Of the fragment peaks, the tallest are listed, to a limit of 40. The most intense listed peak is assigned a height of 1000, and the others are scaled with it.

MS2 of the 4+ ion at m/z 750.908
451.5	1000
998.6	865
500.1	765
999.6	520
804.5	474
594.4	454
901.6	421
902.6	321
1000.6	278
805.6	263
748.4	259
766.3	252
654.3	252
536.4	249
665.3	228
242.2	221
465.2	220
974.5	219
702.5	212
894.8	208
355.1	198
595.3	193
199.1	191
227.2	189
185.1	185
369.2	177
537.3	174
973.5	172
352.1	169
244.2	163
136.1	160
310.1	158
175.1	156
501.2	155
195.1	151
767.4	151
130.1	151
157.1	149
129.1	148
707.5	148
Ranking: unknown
Measured neutral mass: 2999.603 Da

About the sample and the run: Derived from Mus musculus. Mass spectrometer used: Orbitrap Fusion Lumos. Fragment masses are of low resolution, good to about 0.5 m/z.